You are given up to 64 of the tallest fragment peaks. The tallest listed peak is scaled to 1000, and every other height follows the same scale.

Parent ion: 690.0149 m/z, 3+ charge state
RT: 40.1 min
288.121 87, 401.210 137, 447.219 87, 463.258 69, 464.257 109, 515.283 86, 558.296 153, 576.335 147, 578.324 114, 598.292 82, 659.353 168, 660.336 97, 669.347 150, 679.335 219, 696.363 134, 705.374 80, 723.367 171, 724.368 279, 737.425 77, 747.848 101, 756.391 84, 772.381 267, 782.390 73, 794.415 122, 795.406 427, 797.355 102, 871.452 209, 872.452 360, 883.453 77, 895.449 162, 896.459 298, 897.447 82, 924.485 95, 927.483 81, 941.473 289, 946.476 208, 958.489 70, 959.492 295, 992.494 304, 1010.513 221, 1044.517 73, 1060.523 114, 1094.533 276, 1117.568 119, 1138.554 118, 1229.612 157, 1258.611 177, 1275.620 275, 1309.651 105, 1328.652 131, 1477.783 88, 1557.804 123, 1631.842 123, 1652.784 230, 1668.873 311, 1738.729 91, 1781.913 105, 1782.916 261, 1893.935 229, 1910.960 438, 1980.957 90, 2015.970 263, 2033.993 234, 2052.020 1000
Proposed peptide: SAELNKEVSTNTAM[Oxidation]IQTSK, 0.99
PTMs: oxidation on M14
Formula: C84H146N24O34S
Theoretical neutral mass: 2067.0154 Da
Protein's organism: Homo sapiens
Order taken from the database: A2-E3, N5-E7, T10-N11, Q16-K19
Annotation:
  288.121 b3
  401.210 b4
  463.258 y4
  576.335 y5
  705.374 y6-18
  723.367 y6
  772.381 b7
  794.415 y7
  871.452 b8
  895.449 y8
  941.473 b9-17
  946.476 y17-18^2
  958.489 b9
  1328.652 b13-17
  1980.957 y18

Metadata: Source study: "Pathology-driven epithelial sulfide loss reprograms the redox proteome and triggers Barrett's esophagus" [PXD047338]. Species sampled: Homo sapiens. Biopsies lysed in HEN buffer with NBF-Cl; persulfidated proteins enriched (dimedone-based switch) or total proteome after methanol/chloroform precipitation; trypsin digestion, HLB desalting; nanoLC C18 gradient, timsTOF Pro 2 PASEF DDA; PEAKS Online. Conditions of this sample: material: esophageal biopsy. Proteolytic enzyme: trypsin. Which instrument? timsTOF Pro 2.